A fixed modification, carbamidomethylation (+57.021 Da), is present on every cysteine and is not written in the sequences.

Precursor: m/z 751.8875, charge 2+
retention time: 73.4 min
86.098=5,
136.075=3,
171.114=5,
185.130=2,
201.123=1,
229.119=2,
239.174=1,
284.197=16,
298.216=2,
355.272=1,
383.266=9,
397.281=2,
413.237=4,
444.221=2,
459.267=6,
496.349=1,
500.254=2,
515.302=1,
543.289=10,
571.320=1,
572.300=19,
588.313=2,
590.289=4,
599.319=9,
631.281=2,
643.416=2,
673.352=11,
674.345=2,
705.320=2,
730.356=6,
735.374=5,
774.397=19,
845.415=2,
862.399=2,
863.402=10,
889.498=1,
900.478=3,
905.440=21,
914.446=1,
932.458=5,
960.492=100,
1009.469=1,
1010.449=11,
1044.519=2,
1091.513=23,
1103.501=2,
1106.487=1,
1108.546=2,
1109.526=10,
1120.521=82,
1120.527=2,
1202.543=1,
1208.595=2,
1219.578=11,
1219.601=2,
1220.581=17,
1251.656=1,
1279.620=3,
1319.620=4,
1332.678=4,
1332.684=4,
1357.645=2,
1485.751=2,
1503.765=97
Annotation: y5 (571.320), y10 (1219.578), b2 +AL (185.130), b3 +V (284.197), b4 +E (413.237), b5 +W (599.319), b6 +M (730.356), b8 +TT (932.458), y8-NH3++ (444.221), y10-NH3 (1202.543), b8-H2O (914.446), immonium L/I (86.098)
Putative IDs: {"ALVEWMTTPQAQK": "probable, 90%"}
Modifications: none
Error: +0.4 ppm
Matched intensity: 11%
Bond coverage: 6 of 12
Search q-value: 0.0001

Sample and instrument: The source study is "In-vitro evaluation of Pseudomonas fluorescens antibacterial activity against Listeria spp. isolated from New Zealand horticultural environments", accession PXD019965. The sample was sourced from Pseudomonas fluorescens. Sample conditions: material: cells; medium: BHI broth; time: 24 h growth; extract: whole-cell lysate, tryptic digest. The sample was digested using trypsin. Spectra were acquired on TripleTOF 6600.